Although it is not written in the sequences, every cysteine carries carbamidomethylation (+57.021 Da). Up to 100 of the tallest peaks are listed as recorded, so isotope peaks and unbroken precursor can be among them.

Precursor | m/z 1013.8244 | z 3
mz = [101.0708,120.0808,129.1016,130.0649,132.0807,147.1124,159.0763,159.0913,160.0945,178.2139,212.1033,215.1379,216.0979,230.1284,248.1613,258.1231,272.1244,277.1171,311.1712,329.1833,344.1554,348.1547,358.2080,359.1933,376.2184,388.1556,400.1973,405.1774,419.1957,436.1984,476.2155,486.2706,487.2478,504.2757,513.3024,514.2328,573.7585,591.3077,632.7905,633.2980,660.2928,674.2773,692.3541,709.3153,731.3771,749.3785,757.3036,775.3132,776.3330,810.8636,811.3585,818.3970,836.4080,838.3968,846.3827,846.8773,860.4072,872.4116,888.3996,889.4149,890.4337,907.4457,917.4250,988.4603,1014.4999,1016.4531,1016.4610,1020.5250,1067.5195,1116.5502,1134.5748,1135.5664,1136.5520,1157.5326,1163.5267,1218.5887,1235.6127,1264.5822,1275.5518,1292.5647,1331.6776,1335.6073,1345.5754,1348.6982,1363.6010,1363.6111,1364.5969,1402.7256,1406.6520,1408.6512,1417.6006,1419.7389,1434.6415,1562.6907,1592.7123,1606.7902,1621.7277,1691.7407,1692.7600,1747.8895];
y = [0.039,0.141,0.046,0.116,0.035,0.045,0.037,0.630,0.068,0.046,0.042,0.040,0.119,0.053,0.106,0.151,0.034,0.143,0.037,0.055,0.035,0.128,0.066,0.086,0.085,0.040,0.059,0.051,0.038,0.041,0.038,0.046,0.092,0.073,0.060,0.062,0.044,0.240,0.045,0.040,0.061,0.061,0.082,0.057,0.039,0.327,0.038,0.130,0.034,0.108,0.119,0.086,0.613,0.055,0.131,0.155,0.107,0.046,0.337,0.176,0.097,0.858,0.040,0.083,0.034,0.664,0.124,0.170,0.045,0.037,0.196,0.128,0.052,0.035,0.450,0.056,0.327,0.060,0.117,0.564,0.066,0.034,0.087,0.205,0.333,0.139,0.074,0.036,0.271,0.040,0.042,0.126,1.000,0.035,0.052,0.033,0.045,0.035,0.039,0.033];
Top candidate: RNENCTLQFEAAWALTNIASGTSQQTK (0.99)
Mods: only the fixed ones
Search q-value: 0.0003
Observed mass: 3038.451 Da
Residues whose order the peaks leave open: R1-E3, C5-T6
Peak labels:
b(12) 1434.6415
y(9) 907.4457
immonium W 159.0913
y(8) 836.4080
b(10) 1292.5647
b(9) 1163.5267
b(7) 888.3996
b(11) 1363.6010
y(7) 749.3785
y(12) 1235.6127
a(12) 1406.6520
y(5) 591.3077
y(13) 1348.6982
y(11) 1134.5748
y(10) 1020.5250
b(14)++ isotope 846.8773
AW internal 258.1231
FE internal 277.1171
immonium F 120.0808
b(14)++ 846.3827
b(6) 775.3132
FEA internal 348.1547
y(14) 1419.7389
b(8) 1016.4610
TN internal 216.0979
b(13)++ isotope 811.3585
b(10)-NH3 1275.5518
b(13)++ 810.8636
a(7) 860.4072
y(2) 248.1613
y(4)-NH3 487.2478
b(11)-H2O 1345.5754
y(3)-NH3 359.1933
y(8)-H2O 818.3970
y(3) 376.2184
a(8) 988.4603
y(6) 692.3541
b(11) isotope 1364.5969
y(4) 504.2757
immonium W isotope 160.0945
y(3)-H2O 358.2080
y(13)-NH3 1331.6776
b(4) 514.2328
b(3) 400.1973
b(12)-NH3++ 709.3153
y(12)-NH3 1218.5887
LTN internal 329.1833
AW-CO internal 230.1284
QFE internal 405.1774
y(4)-H2O 486.2706
y(1)-H2O 129.1016
y(20)-H2O++ 1067.5195
y(1) 147.1124
b(9)-NH3++ 573.7585
b(12)-NH3 1417.6006
b(6)++ 388.1556
TL internal 215.1379
immonium Q 101.0708
QFEA internal 476.2155
b(6)-H2O 757.3036
AS internal 159.0763
LTN-H2O internal 311.1712
y(11)-H2O 1116.5502
y(14)-NH3 1402.7256
SQQ internal 344.1554
b(14) 1691.7407
EAA internal 272.1244
a(11) 1335.6073
y(17) 1747.8895

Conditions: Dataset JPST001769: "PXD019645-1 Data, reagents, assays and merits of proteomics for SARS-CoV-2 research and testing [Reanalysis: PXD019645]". Proteolysis: trypsin. What were the spectra measured on? Orbitrap Fusion Lumos.